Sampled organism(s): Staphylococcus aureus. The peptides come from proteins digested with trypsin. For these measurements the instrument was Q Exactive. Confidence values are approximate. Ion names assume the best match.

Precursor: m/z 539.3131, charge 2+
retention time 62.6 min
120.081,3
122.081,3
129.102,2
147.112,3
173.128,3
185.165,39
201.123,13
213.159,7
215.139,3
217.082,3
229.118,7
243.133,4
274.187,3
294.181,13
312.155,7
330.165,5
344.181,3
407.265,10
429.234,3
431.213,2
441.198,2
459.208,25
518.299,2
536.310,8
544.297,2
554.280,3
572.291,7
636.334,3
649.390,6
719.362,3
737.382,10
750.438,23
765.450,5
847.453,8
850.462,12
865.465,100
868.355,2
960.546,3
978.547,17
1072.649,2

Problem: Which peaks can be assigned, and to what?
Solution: y1 +K at 147.112 | y2 +F at 294.181 | y3 +I at 407.265 | y4 +E at 536.310 | y5 +L at 649.390 | y6 +T at 750.438 | y7 +D at 865.465 | y8 +I at 978.547 | b2 +VI at 213.159 | b4 +DT at 429.234 | y1-H2O at 129.102 | y4-H2O at 518.299 | y7-H2O at 847.453 | y8-H2O at 960.546 | a2 at 185.165 | int. ID-CO at 201.123 | int. TL at 215.139 | int. DT at 217.082 | int. ID at 229.118 | int. LE at 243.133 | int. IDT-H2O at 312.155 | int. IDT at 330.165 | int. TLE at 344.181 | int. DTLE at 459.208 | immonium F at 120.081

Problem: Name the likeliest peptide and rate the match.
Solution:
#1 VIDTLEIFK (confident, 99%)

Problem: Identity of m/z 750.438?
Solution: The ion observed at m/z 750.438 is y6. It represents the last 6 residues (TLEIFK), charge 1+.

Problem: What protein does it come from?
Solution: 3'-5' exonuclease DinG (dinG, Q99U34), residues 115 to 123.

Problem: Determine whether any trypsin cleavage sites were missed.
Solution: No, none.

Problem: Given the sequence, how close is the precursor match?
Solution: Referenced to the computed m/z of 539.3132, the error is -0.1 ppm.